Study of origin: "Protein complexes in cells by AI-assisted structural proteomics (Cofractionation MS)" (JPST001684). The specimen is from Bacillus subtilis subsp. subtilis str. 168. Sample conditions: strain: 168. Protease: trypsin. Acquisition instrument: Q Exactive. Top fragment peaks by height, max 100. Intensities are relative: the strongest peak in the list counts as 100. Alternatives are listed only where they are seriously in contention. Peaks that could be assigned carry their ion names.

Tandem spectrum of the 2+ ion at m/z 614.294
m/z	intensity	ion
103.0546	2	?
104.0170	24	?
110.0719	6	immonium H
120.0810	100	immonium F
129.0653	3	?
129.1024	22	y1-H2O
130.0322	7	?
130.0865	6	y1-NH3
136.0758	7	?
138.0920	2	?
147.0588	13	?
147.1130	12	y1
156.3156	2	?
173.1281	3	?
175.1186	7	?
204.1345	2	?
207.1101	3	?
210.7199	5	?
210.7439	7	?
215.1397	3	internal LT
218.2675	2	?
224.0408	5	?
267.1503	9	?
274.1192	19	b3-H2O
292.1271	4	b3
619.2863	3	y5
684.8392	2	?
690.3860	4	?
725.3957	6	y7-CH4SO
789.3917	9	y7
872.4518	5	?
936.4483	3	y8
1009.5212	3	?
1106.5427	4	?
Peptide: GSFFGLTM(+15.99)SHK
Match probability: 0.90
Chemical formula: C55H82N14O16S
Monoisotopic mass: 1226.5754 Da
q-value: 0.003
Protein's organism: Bacillus subtilis
Measured neutral mass: 1226.573 Da
Order taken from the database: G1-F3, G5-L6, T7-H10